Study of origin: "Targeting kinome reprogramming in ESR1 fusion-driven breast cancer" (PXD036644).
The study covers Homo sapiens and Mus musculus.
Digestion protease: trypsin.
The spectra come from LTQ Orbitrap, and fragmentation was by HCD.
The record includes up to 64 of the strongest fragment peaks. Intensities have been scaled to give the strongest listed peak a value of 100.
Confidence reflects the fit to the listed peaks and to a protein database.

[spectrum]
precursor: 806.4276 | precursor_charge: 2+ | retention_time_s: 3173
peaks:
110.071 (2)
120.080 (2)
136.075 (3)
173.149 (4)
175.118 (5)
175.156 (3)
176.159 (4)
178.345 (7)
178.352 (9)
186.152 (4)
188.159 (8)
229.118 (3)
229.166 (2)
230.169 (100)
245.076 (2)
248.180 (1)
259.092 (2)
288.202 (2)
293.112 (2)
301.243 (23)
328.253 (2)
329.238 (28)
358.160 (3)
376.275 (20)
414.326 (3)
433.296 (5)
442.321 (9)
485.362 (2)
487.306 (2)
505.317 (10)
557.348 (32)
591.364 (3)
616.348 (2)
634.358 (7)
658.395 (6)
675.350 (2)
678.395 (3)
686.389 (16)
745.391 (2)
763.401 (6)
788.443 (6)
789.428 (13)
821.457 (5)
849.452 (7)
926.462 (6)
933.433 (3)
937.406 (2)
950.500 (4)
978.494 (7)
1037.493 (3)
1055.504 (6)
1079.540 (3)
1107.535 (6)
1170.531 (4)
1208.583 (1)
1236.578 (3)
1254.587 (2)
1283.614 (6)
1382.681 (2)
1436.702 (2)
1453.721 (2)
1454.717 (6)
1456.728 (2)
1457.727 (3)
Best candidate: [+229.1629]-VLDEYEEEK[+229.1629]
Estimated confidence: 0.99
Also possible: -
Molecular formula: C66[13C]8H116N12[15N]2O25
Calculated monoisotopic mass: 1610.8445 Da
Mass error: -2.4 ppm
Matched intensity: 75%
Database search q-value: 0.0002
Source protein: Nesprin-2 (SYNE2, Q8WXH0)
Protein positions: 1476-1484
Species: Homo sapiens
Neutral mass: 1610.841 Da
Order not fixed by the main ion series: none
Fragment assignments: y1 at 376.28; y2 at 505.32; y3 at 634.36; y4 at 763.40; y5 at 926.46; y6 at 1055.50; y7 at 1170.53; y8 at 1283.61; b1 at 329.24; b2 at 442.32; b3 at 557.35; b4 at 686.39; b5 at 849.45; b6 at 978.49; b7 at 1107.54; b8 at 1236.58; y2-H2O at 487.31; y3-H2O at 616.35; y4-H2O at 745.39; y6-H2O at 1037.49; a1 at 301.24; a2 at 414.33; a4 at 658.40; a5 at 821.46; a6 at 950.50; a7 at 1079.54; a8 at 1208.58; int LD at 229.12; int DE at 245.08; int EE at 259.09; int EY at 293.11; int LDE at 358.16; imm. Y at 136.08; intact tag at 230.17